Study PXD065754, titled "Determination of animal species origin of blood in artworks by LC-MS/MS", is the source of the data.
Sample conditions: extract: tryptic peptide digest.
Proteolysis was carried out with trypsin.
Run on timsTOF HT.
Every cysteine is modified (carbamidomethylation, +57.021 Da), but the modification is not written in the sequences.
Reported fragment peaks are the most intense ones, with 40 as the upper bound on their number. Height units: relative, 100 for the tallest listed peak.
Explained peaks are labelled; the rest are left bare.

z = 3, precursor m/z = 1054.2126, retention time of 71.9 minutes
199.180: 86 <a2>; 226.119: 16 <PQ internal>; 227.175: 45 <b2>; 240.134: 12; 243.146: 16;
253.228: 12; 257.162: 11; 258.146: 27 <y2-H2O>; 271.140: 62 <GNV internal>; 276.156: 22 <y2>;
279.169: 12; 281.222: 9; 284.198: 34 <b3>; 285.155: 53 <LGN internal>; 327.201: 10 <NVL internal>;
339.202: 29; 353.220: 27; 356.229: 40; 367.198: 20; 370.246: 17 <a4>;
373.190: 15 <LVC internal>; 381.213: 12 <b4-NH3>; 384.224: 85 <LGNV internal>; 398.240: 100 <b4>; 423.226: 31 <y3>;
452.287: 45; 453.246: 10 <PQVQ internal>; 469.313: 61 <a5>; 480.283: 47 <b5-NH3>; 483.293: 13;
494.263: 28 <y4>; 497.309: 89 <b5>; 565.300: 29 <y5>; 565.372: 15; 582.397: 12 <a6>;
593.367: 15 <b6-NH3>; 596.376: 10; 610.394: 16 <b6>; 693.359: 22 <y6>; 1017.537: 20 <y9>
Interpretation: LLGNVLVCVLAHHFGHDFNPQVQAAFQ(deam)K
Match confidence: high
Close rivals: n/a
Mods: deamidation on Q27
Calculated monoisotopic mass: 3159.6076 Da
Precursor error: +2.6 ppm
Matched intensity: 78%
Cleavages seen: 11 of 27
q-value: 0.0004
Precursor neutral mass: 3159.616 Da